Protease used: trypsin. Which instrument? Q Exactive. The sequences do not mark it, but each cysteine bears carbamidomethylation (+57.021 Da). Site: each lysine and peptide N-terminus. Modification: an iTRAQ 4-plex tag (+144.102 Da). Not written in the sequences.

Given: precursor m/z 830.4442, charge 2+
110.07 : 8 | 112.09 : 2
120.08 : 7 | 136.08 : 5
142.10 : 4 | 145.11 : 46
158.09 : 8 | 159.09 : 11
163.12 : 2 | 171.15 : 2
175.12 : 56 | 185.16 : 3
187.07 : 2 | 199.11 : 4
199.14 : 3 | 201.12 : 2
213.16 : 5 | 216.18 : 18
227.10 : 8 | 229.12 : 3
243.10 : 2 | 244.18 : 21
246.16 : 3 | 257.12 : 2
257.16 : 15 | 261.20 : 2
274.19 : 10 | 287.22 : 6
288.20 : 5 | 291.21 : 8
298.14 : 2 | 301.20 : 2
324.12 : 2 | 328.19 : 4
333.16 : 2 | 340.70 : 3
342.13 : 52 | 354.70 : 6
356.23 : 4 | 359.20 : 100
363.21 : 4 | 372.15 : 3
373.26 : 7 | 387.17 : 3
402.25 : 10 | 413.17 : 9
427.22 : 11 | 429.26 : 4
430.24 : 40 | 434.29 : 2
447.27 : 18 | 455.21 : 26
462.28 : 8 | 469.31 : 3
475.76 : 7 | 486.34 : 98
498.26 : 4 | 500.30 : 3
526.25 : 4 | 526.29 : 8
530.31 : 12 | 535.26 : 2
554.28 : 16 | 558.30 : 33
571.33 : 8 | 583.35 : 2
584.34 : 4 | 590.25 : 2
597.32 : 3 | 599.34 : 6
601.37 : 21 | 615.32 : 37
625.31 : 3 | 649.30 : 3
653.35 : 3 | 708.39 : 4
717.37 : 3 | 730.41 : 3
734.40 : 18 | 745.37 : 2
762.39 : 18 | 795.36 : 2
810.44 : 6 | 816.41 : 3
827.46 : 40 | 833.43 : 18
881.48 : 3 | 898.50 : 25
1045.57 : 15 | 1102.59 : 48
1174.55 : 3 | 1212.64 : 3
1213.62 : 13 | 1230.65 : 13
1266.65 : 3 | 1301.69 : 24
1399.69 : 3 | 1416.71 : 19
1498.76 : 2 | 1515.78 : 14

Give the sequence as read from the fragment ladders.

Precursor record: m/z 830.4442 | charge 2+ | neutral mass 1658.874 Da.

y series, C-terminal residue first, counted from water plus a proton (19.018):
y1 175.12: +156.10 = R
y2 274.19: +99.07 = V
y3 373.26: +99.07 = V
y4 486.34: +113.08 = L/I
y5 601.37: +115.03 = D
y6 730.41: +129.04 = E
y7 827.46: +97.05 = P
y8 898.50: +71.04 = A
y9 1045.57: +147.07 = F
y10 1102.59: +57.02 = G
y11 1230.65: +128.06 = Q
y12 1301.69: +71.04 = A
y13 1416.71: +115.02 = D
From the final y ion to the whole peptide (MH+): 243.17 = V with the terminal +144.10

b ions in order from the N-terminus, measured from a proton (1.007):
b1 244.18: +243.17 = V with the terminal +144.10
b2 359.20: +115.02 = D
b3 430.24: +71.04 = A
b4 558.30: +128.06 = Q
b5 615.32: +57.02 = G
b6 762.39: +147.07 = F
b7 833.43: +71.04 = A
b ion 1174.55: +341.12 = an unassigned stretch

Matched peptide: VDAQGFAPEDLVVR. Calculated mass: 1658.875 Da. These steps cannot tell L from I.

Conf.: 99%
Fragment annotation: b2 = 359.20 | y4 = 486.34 | y1 = 175.12 | int. PED = 342.13 | y10 = 1102.59 | cleaved tag = 145.11 | b3 = 430.24 | y7 = 827.46 | b5 = 615.32 | b4 = 558.30 | int. PEDL = 455.21 | y8 = 898.50 | y12 = 1301.69 | b1 = 244.18 | y5 = 601.37 | y13 = 1416.71 | b6 = 762.39 | b7 = 833.43 | a6 = 734.40 | a1 = 216.18 | int. PEDLV = 554.28 | y2-NH3 = 257.16 | y9 = 1045.57 | y11 = 1230.65 | y11-NH3 = 1213.62 | a4 = 530.31 | a3 = 402.25 | y2 = 274.19 | int. APED = 413.17 | int. PE = 227.10 | y1-NH3 = 158.09 | y3 = 373.26 | F immonium = 120.08 | y7-NH3 = 810.44 | int. LV = 213.16 | y3-NH3 = 356.23 | int. DLV = 328.19 | int. PE-CO = 199.11 | y5-NH3 = 584.34 | int. PEDLVV = 653.35 | y11-H2O = 1212.64 | b10 = 1174.55 | int. LV-CO = 185.16 | y13-NH3 = 1399.69 | int. DL = 229.12 | y6 = 730.41 | b7-NH3 = 816.41 | int. DAQG = 372.15 | y8-NH3 = 881.48 | int. VV = 199.14 | y4-NH3 = 469.31 | int. VV-CO = 171.15 | int. QGF = 333.16 | int. APE = 298.14 | int. PED-H2O = 324.12 | int. AQG = 257.12 | int. DA = 187.07 | b6-NH3 = 745.37 | R-NH3 immonium = 112.09 | int. DL-CO = 201.12 | y5-H2O = 583.35